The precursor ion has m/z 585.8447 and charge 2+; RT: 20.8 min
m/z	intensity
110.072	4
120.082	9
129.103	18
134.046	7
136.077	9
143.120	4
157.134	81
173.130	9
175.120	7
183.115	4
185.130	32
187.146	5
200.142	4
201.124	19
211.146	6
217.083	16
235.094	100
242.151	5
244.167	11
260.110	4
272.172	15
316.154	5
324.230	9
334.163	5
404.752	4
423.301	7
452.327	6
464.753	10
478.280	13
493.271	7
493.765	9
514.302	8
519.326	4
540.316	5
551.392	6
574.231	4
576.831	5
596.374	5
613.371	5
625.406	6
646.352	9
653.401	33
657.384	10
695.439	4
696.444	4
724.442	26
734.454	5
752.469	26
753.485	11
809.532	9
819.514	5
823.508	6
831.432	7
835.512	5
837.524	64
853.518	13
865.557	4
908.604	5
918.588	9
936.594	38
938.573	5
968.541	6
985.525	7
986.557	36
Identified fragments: y1 +D = 134.046 | y2 +T = 235.094 | y3 +V = 334.163 | y6 +PLI = 657.384 | y10 = 986.557 | b2 +AL = 185.130 | b3 +G = 242.151 | b6 +GSK = 514.302 | b8 +PL = 724.442 | b9 +I = 837.524 | b10 +V = 936.594 | b11^2+ +T = 519.326 | y2-18 = 217.083 | y3-18 = 316.154 | y10-18 = 968.541 | b9-18 = 819.514 | b10-18 = 918.588 | a2 = 157.134 | a8 = 696.444 | a9 = 809.532 | a10 = 908.604 | int(VT-28) = 173.130 | int(VT-18) = 183.115 | int(VT) = 201.124 | int(PL) = 211.146 | int(PLI) = 324.230 | int(PLIV) = 423.301 | int(KPLI) = 452.327
What it could be:
  ALGGSKPLIVTD | 0.99
Modified residues: none; Elemental formula: C52H91N13O17; Error: +7.9 ppm; Explained intensity: 64%; Backbone bonds with an ion: 7 of 11; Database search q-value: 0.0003; Protein: L-threonine dehydrogenase (C3Y92_00550, A0A4P6HFU0); Observed mass: 1169.675 Da

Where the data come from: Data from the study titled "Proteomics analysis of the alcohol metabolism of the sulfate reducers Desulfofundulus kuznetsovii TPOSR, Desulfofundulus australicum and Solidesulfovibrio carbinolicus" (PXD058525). Conditions of this sample: material: cells; genotype: wild type; treatment: electron donor: ethanol; dose: 20 mM; medium: sulfate basal medium with cobalt and vitamin B12; time: mid-exponential phase. Proteins were proteolysed with trypsin. Setup: Orbitrap Exploris 480, HCD.